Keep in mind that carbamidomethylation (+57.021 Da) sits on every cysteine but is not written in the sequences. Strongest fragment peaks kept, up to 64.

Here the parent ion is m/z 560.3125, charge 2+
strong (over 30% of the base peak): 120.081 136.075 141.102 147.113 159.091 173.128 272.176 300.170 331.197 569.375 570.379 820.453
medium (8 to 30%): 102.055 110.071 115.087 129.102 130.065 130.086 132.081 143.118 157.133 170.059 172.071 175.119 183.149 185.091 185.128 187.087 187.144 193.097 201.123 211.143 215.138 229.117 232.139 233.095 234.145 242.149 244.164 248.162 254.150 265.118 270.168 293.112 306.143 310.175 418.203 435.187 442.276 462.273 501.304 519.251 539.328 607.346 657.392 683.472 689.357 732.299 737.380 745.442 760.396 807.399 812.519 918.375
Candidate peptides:
1) LWYGVGLPSK, 99%
Molecular formula: C55H82N12O13 | Mass error: -1.8 ppm | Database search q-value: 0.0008 | Observed mass: 1118.610 Da | Order not fixed by the main ion series: L1-W2, G4-V5, G6-L7
Fragment assignments: immonium Y at 136.075, y3 at 331.197, immonium W at 159.091, y8 at 820.453, a2 at 272.176, b2 at 300.170, y1 at 147.113, y1-H2O at 129.102, y7 at 657.392, y5 at 501.304, y1-NH3 at 130.086, y2 at 234.145, y5-H2O++ at 242.149
Further peaks fit a co-eluting peptide: VDDHIGVAIAGLTADGR/3 at m/z 560.63, with y1 at 175.119, y2 at 232.139, y4 at 418.203, y5 at 519.251, y7 at 689.357, y8 at 760.396, b8 at 807.399

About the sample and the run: The sample comes from Arabidopsis thaliana. Experimental condition: material: anthers; time: flower stage 12-15; genotype: QQS overexpression (35S:QQS-GFP); extract: anti-GFP immunoprecipitation. The proteins were cleaved with trypsin. Instrument = LTQ; fragmentation = HCD.